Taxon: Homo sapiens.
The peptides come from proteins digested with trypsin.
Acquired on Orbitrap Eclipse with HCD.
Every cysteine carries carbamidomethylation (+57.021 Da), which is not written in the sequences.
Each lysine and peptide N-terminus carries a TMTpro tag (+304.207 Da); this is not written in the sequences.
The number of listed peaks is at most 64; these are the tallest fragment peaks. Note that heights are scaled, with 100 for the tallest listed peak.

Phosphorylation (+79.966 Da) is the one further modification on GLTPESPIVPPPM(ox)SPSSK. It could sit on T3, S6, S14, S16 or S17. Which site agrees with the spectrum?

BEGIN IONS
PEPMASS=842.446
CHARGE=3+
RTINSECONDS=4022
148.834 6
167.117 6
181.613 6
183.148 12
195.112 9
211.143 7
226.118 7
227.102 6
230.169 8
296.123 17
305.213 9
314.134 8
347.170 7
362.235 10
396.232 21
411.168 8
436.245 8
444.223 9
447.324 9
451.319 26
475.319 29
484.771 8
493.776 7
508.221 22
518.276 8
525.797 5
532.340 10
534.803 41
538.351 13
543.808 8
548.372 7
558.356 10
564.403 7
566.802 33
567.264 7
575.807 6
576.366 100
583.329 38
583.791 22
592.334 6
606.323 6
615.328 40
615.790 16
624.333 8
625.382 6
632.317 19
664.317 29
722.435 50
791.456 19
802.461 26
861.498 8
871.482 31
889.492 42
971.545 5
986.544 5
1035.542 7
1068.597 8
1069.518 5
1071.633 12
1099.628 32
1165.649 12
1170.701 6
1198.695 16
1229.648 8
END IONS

It sits on S14: GLTPESPIVPPPM(ox)S(ph)PSSK. The evidence from y3 at 625.382 and y4 at 722.435 fits S14 and not S16. It is S14, and not S17, that fits y2 at 538.351, y3 at 625.382 and y4 at 722.435. The assignment to S14 agrees with y9 2+ at 664.317, b6 at 889.492 and b8 at 1099.628, while the assignment to S6 does not.

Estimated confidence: 99%
Marked peaks:
internal-PP-CO 167.12
internal-PI-CO 183.15
internal-PP 195.11
internal-PI 211.14
internal-PE 227.10
internal-PES-H2O 296.12
intact tag 305.21
internal-PES 314.13
b1 362.24
y5-H3PO4 2+ 396.23
a2 447.32
y1 451.32
b2 475.32
y7-H3PO4 2+ 518.28
y2 538.35
a3 548.37
b3-H2O 558.36
y8-H3PO4 2+ 566.80
y7 2+ 567.26
b3 576.37
y8-CH4SO 2+ 583.79
y9-H3PO4 2+ 615.33
y8 2+ 615.79
y3 625.38
y9-CH4SO 2+ 632.32
y9 2+ 664.32
y4 722.44
y5-H3PO4 791.46
b5 802.46
a6 861.50
b6-H2O 871.48
b6 889.49
b7 986.54
y7-H3PO4 1035.54
y7-CH4SO 1069.52
a8 1071.63
b8 1099.63
a9 1170.70
b9 1198.70
y9-H3PO4 1229.65